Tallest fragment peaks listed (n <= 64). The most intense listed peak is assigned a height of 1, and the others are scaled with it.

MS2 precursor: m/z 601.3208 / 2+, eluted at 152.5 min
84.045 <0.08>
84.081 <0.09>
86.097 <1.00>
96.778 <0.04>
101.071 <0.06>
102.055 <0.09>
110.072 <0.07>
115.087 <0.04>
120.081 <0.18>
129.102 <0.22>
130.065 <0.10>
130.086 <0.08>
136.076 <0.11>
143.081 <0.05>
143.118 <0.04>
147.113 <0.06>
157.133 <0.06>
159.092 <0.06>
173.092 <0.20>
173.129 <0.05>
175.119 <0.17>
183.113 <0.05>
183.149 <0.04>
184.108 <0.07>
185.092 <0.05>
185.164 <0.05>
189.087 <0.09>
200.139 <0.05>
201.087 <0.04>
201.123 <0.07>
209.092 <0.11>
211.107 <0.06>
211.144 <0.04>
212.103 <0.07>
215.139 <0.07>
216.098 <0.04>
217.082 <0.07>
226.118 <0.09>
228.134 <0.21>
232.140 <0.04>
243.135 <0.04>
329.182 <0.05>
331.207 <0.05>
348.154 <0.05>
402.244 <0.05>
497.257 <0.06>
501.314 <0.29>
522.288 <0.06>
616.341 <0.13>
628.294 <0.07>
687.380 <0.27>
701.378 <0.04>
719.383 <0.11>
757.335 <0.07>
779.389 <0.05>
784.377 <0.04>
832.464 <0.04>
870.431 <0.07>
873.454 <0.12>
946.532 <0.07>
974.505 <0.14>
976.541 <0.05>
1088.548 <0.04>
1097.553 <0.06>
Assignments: 175.119 y1 | 402.244 y3 | 501.314 y4 | 616.341 y5 | 687.380 y6 | 873.454 y7 | 974.505 y8 | 1088.548 y9 | 228.134 b2 | 329.182 b3 | 211.107 b2-NH3 | 200.139 a2 | 216.098 NT internal | 86.097 immonium L/I | 159.092 immonium W
Rank 1: LNTWADVLNR - 0.60 or INTWADVLNR - 0.35
The I/L forms fit the peaks equally well.
Measured neutral mass: 1200.627 Da

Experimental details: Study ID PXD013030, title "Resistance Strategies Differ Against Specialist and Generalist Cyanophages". Recorded for this sample: organism: Synechococcus; treatment: cyanophage infection. The protein sample was treated with trypsin for digestion. Mass spectrometer Q Exactive, fragmentation HCD.